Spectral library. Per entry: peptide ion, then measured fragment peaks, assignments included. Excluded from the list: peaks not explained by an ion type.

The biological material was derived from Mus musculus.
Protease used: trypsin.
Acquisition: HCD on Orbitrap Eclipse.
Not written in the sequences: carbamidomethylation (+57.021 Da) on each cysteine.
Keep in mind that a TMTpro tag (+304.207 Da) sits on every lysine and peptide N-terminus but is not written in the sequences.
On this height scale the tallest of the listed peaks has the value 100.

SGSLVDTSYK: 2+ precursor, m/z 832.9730
<pre>
(305.215, 40%) intact tag
(392.247, 25%) b1
(449.270, 15%) b2
(451.320, 88%) y1
(536.301, 52%) b3
(614.384, 45%) y2
(621.390, 20%) a4
(649.385, 61%) b4
(701.417, 53%) y3
(748.452, 51%) b5
(802.464, 75%) y4
(823.969, 22%) prec-H2O^2
(863.481, 100%) b6
(917.490, 74%) y5
(964.529, 31%) b7
(1016.556, 22%) y6
(1051.560, 28%) b8
</pre>
Probability correct: 99%

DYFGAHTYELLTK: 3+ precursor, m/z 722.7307
<pre>
(110.071, 62%) imm(H)
(120.081, 6%) imm(F)
(239.114, 6%) internal HT
(305.215, 8%) intact tag
(420.242, 20%) b1
(451.320, 40%) y1
(498.249, 31%) b6^2
(539.767, 38%) b7-H2O^2
(548.773, 35%) b7^2
(552.368, 66%) y2
(583.305, 15%) b2
(621.299, 14%) b8-H2O^2
(621.801, 15%) b8-H2O^2 iso1
(630.304, 10%) b8^2
(665.452, 44%) y3
(685.821, 10%) b9-H2O^2
(686.322, 16%) b9-H2O^2 iso1
(694.826, 44%) b9^2
(717.060, 6%) prec-NH3^3
(730.373, 12%) b3
(751.368, 7%) b10^2
(751.869, 11%) b10^2 iso1
(778.536, 24%) y4
(787.395, 42%) b4
(830.437, 20%) a5
(858.431, 100%) b5
(907.578, 16%) y5
(995.492, 6%) b6
(1070.641, 15%) y6
(1171.689, 8%) y7
</pre>
Probability correct: 99%

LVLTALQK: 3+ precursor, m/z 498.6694
<pre>
(242.150, 4%) internal LQ
(281.680, 9%) y2-NH3^2
(290.193, 6%) y2^2
(305.214, 17%) intact tag
(390.304, 7%) a1
(418.299, 53%) b1
(451.320, 88%) y1
(517.367, 100%) b2
(561.368, 11%) y2-H2O
(562.352, 38%) y2-NH3
(579.379, 58%) y2
(630.451, 49%) b3
(692.463, 15%) y3
(713.488, 56%) b4-H2O
(731.499, 34%) b4
(763.501, 5%) y4
(774.543, 4%) a5
(784.525, 26%) b5-H2O
(802.536, 38%) b5
(915.620, 5%) b6
</pre>
Probability correct: 99%

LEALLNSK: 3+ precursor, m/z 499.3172
<pre>
(228.135, 3%) internal LN
(305.215, 7%) intact tag
(317.696, 3%) y3-H2O^2
(390.304, 3%) a1
(418.299, 11%) b1
(451.320, 25%) y1
(519.346, 2%) a2
(520.342, 3%) y2-H2O
(538.352, 29%) y2
(547.341, 38%) b2
(590.384, 7%) a3
(618.379, 100%) b3
(634.384, 6%) y3-H2O
(635.369, 19%) y3-NH3
(652.395, 31%) y3
(703.468, 10%) a4
(731.463, 70%) b4
(748.453, 6%) y4-NH3
(765.479, 4%) y4
(844.547, 7%) b5
</pre>
Probability correct: 99%

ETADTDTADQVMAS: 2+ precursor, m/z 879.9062
<pre>
(175.090, 8%) internal MA-CO
(187.071, 10%) internal AD
(199.071, 9%) internal DT-H2O
(203.085, 9%) internal MA
(217.082, 11%) internal DT
(231.116, 7%) internal VM
(244.093, 21%) internal DQ
(270.108, 8%) internal TAD-H2O
(288.119, 13%) internal TAD
(315.130, 8%) internal ADQ
(343.161, 7%) internal DQV
(403.146, 7%) internal ADTD
(434.257, 24%) b1
(535.305, 16%) b2
(606.342, 47%) b3
(721.369, 95%) b4
(822.417, 46%) b5
(919.434, 7%) b6-H2O
(937.444, 100%) b6
(1020.481, 24%) b7-H2O
(1038.491, 43%) b7
(1091.517, 10%) b8-H2O
(1109.528, 23%) b8
(1224.555, 59%) b9
(1352.614, 24%) b10
</pre>
Probability correct: 99%

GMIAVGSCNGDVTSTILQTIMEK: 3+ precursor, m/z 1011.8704
<pre>
(242.150, 7%) internal LQ
(305.215, 14%) intact tag
(362.236, 8%) b1
(447.130, 9%) internal CNGD
(451.320, 44%) y1
(493.277, 28%) b2
(578.366, 6%) a3
(580.363, 24%) y2
(606.361, 60%) b3
(677.398, 90%) b4
(711.404, 57%) y3
(776.467, 100%) b5
(824.487, 18%) y4
(833.488, 18%) b6
(902.512, 6%) b7-H2O
(920.520, 17%) b7
(925.535, 16%) y5
(1036.575, 10%) y6-NH3
(1080.544, 7%) b8
(1166.679, 8%) y7
(1366.644, 16%) b11
</pre>
Probability correct: 99%